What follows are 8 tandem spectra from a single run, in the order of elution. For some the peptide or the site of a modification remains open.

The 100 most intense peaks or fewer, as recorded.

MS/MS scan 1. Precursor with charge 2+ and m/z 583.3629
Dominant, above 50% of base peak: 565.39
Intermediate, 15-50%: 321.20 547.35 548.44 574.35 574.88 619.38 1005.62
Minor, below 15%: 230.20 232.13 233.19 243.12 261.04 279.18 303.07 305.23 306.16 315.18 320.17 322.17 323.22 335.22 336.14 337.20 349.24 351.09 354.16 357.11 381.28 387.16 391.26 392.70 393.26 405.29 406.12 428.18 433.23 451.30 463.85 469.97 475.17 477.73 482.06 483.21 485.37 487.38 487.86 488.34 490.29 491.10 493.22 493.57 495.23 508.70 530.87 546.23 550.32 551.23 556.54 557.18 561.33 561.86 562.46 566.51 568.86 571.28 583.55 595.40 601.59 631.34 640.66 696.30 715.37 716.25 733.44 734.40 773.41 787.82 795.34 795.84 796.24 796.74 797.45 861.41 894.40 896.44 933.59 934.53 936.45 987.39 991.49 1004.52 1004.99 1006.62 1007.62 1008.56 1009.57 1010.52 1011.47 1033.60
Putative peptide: none found

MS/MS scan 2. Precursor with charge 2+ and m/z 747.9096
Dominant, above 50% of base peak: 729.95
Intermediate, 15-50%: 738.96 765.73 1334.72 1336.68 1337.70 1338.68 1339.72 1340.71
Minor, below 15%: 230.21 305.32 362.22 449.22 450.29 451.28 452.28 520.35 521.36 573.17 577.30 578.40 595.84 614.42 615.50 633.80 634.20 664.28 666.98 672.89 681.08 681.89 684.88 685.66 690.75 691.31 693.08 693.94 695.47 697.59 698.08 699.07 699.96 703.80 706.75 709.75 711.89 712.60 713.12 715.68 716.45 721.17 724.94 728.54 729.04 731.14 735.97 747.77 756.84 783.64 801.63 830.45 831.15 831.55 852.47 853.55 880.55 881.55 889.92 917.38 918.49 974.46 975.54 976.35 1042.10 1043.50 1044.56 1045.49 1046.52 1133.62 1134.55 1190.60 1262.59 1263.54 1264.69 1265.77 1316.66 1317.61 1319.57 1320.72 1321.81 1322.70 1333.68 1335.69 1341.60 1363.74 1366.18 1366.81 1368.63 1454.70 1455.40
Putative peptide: none found

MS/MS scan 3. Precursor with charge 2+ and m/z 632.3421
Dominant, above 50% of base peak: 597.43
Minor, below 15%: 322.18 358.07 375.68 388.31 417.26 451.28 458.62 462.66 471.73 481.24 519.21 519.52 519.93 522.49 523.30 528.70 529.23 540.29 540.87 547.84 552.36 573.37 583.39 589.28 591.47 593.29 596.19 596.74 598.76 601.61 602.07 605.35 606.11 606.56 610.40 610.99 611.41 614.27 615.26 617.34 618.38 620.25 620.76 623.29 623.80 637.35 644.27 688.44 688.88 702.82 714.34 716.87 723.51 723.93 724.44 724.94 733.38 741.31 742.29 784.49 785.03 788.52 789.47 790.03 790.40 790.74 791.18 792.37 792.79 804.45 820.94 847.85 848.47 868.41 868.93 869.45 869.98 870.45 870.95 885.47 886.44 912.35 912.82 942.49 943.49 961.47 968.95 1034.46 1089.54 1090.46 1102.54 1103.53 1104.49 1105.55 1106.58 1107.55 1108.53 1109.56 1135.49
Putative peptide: no confident match

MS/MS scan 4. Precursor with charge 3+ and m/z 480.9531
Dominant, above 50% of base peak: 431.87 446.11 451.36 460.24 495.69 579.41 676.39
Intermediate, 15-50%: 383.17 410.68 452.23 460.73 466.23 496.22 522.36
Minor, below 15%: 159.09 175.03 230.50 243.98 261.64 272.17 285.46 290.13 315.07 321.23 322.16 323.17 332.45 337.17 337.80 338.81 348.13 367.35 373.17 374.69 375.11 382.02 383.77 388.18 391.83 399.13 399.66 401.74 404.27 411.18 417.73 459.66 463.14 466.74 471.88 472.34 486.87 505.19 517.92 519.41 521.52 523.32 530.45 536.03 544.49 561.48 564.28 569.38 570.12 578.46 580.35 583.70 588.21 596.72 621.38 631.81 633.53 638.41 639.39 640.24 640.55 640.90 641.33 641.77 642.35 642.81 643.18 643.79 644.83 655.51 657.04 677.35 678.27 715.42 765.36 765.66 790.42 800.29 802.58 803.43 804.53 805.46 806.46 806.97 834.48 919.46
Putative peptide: [TMTpro]-QGFAGPGAK[TMTpro] (confidence 95%)
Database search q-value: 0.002 | Source protein: Putative secreted peptidase (KY5_2507c, A0A291Q7P9) | Order taken from the database: Q1-G5
Peak annotations: 451.36 y1, 522.36 y2, 579.41 y3, 676.39 y4, 338.81 y4^2+, 765.36 b5, 383.17 b5^2+, 431.87 b6^2+, 460.24 b7^2+, 495.69 b8^2+, 472.34 b2-H2O, 452.23 y1 M+1, 523.32 y2 M+1, 580.35 y3 M+1, 677.35 y4 M+1

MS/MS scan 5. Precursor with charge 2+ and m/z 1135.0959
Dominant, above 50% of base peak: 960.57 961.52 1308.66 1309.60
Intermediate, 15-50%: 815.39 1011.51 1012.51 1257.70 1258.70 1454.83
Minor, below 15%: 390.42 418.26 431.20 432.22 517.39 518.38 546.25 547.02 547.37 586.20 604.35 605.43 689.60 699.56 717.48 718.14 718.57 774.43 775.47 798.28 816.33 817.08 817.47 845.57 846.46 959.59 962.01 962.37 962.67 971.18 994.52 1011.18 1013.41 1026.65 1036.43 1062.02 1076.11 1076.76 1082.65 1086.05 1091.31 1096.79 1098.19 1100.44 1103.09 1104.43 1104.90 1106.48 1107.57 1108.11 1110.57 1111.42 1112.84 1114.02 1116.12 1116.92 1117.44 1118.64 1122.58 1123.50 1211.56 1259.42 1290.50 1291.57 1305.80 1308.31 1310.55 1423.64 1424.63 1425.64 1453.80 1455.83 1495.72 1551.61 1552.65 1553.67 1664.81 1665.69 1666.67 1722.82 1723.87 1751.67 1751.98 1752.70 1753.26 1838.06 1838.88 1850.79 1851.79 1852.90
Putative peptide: none found

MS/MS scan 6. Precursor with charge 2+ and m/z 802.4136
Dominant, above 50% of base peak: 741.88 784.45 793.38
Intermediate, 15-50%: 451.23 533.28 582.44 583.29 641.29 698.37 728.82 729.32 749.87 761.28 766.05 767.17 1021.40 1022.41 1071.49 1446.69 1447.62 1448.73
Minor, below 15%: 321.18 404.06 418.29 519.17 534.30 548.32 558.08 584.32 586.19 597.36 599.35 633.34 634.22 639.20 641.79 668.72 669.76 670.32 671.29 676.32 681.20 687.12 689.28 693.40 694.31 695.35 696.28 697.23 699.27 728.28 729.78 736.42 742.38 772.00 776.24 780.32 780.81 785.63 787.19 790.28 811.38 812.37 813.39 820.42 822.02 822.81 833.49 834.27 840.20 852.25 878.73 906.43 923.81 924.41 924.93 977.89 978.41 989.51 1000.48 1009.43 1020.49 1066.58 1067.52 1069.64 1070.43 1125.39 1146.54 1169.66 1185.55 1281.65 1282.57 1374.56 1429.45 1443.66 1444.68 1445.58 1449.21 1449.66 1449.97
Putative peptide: no peptide assigned

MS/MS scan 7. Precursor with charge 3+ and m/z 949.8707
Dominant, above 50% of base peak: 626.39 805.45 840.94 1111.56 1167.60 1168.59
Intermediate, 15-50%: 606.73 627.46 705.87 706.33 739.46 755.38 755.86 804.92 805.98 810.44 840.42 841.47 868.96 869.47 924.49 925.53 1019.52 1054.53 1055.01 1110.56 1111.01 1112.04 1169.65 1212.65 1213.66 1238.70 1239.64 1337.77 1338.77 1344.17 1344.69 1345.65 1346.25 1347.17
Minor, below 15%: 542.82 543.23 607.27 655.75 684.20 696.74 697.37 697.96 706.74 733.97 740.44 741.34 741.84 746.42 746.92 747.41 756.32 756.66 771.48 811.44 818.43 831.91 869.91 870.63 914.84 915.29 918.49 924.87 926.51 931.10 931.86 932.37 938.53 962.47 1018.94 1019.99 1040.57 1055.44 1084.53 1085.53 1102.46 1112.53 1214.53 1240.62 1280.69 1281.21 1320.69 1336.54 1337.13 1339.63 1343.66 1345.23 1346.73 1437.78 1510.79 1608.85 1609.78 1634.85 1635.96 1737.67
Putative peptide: unknown

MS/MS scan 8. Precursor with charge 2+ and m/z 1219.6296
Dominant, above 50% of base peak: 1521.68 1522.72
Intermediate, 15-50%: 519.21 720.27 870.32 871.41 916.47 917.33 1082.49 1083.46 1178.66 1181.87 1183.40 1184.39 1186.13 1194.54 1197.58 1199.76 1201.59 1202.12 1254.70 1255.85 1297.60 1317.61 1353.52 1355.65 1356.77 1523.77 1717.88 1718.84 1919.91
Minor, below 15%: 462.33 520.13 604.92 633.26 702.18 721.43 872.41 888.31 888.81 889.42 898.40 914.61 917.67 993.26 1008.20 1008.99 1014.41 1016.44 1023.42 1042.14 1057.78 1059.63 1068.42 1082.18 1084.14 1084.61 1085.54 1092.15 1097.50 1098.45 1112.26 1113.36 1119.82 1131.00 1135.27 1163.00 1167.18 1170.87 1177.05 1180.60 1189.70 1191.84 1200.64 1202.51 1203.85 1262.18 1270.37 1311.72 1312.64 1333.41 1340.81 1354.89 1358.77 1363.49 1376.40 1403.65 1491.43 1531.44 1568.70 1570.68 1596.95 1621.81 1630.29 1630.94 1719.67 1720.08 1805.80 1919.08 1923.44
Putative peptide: no confident match

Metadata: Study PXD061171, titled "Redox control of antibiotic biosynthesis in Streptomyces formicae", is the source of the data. Organism: Streptomyces formicae. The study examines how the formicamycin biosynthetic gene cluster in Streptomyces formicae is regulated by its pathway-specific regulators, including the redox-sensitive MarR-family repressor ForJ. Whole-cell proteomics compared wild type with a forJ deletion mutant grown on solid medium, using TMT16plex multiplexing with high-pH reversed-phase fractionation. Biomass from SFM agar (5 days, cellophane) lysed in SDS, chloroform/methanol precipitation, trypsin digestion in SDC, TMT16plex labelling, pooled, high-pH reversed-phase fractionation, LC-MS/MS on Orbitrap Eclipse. Conditions of this sample: material: whole-cell biomass; medium: SFM agar; time: 5 days growth. Protease: trypsin. Which instrument and fragmentation? Orbitrap Eclipse and CID. Fragment tolerance: 0.5 m/z.